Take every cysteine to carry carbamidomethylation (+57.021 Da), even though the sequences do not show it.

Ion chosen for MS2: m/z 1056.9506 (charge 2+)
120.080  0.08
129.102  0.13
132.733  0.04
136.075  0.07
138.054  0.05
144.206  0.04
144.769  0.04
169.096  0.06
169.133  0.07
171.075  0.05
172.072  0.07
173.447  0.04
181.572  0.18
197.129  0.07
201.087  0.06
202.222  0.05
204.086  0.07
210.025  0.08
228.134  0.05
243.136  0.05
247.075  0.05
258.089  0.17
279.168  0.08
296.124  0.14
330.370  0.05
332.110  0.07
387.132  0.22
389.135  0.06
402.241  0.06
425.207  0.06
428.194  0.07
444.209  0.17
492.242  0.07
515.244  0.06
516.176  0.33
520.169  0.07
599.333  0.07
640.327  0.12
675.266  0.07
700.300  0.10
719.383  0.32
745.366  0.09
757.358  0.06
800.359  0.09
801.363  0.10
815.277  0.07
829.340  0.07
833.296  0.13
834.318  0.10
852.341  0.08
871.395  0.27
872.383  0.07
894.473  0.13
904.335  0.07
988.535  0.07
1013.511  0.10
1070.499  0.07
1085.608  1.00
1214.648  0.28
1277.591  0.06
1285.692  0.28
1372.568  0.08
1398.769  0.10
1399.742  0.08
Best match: AKEDPVCAPESMGSEDMLF, highly likely, 90%
PTMs: only the fixed ones
Precursor mass error: +0.8 ppm
Explained intensity: 14%
Neutral mass: 2111.887 Da
Order not fixed by the main ion series: A1-D4, P5-V6, P9-G13, S14-D16, L18-F19
Matched peaks: 120.080 [imm F], 279.168 [y2], 444.209 [b4], 640.327 [b6], 800.359 [b7], 852.341 [b16++], 871.395 [b8], 1372.568 [b13]

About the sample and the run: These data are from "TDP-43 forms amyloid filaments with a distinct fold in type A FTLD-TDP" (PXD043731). Source species: Homo sapiens. Peptides were produced with chymotrypsin as the protease. Precursors were fragmented using HCD; instrument: Orbitrap Eclipse.